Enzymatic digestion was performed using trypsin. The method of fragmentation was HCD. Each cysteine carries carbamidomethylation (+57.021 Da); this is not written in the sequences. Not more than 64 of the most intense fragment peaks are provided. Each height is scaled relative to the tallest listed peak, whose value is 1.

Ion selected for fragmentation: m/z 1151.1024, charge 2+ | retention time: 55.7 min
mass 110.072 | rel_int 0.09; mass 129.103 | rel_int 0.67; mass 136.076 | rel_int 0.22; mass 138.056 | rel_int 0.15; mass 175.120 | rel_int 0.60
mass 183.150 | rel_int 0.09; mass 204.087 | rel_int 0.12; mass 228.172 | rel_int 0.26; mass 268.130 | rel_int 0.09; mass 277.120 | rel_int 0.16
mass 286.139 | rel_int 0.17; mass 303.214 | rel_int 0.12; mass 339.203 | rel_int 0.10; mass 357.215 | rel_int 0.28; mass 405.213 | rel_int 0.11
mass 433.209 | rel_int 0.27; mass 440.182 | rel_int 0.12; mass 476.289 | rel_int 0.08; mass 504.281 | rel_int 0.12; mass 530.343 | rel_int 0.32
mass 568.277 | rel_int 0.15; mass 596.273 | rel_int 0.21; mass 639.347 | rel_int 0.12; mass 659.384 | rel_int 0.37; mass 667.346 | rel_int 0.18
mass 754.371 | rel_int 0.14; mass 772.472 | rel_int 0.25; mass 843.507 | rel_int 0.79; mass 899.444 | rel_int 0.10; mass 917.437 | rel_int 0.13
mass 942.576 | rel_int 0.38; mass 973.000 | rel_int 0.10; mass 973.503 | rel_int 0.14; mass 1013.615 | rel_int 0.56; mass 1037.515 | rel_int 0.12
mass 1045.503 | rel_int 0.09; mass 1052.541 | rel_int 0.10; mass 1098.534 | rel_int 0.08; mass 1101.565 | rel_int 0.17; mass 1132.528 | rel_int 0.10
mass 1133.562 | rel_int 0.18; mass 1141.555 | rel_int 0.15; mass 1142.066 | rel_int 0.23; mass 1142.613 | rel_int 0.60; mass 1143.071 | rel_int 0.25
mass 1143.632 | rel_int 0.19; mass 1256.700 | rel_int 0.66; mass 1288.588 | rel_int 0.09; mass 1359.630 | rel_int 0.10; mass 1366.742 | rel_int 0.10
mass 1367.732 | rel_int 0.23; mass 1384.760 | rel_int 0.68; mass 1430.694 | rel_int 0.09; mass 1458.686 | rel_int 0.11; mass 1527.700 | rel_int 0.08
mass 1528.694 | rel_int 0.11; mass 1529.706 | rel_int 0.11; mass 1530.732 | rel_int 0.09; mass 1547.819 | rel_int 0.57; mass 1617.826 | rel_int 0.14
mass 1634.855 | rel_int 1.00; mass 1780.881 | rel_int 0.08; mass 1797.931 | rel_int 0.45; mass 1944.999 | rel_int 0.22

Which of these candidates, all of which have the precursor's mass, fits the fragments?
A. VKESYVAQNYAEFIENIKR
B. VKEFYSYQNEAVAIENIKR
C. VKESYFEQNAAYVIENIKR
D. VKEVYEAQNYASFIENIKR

Choice B, VKEFYSYQNEAVAIENIKR. Matching the b and y ions to the spectrum gives 12 for A, 27 for B, 14 for C and 12 for D.

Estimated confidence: 0.99
Marked peaks: y1 = 175.120, y2 = 303.214, y4 = 530.343, y5 = 659.384, y6 = 772.472, y7 = 843.507, y8 = 942.576, y9 = 1013.615, y11 = 1256.700, y12 = 1384.760, y13 = 1547.819, y14 = 1634.855, y15 = 1797.931, y16 = 1944.999, y16^2+ = 973.000, y17^2+ = 1037.515, y18^2+ = 1101.565, b2 = 228.172, b3 = 357.215, b4 = 504.281, b5 = 667.346, b6 = 754.371, b7 = 917.437, b8 = 1045.503, b10 = 1288.588, b11 = 1359.630, b12 = 1458.686, y12-18 = 1366.742, y12-17 = 1367.732, y14-17 = 1617.826, y15-17 = 1780.881, b3-18 = 339.203, a4 = 476.289, a12 = 1430.694, EF internal = 277.120, KEF internal = 405.213, EFY internal = 440.182, KEFY internal = 568.277, Imm-Y = 136.076, y16^2+ iso1 = 973.503